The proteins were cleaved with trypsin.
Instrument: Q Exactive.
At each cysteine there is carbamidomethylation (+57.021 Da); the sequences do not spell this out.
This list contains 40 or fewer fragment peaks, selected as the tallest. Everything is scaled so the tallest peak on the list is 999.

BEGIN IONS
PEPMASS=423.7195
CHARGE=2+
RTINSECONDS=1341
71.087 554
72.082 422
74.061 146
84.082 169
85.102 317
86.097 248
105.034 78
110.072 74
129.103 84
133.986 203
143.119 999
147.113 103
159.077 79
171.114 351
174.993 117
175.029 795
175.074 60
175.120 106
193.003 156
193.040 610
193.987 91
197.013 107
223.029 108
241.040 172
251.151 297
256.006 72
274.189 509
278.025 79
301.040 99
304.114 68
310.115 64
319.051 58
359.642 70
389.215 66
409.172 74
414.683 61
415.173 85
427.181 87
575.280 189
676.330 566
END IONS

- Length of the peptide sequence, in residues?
  8 residues.

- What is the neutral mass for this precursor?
  845.424 Da; that is (m/z − 1.00728) times 2.

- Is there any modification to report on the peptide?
  None to report.

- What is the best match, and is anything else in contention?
  AVTGEDVR
How sure: 0.99

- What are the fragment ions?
  72.082: Imm-V, 74.061: Imm-T, 143.119: a2, 171.114: b2, 175.120: y1, 274.189: y2, 389.215: y3, 575.280: y5, 676.330: y6

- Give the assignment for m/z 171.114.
  The signal at m/z 171.114 is annotated b2: the first 2 residues (AV), charge 1+.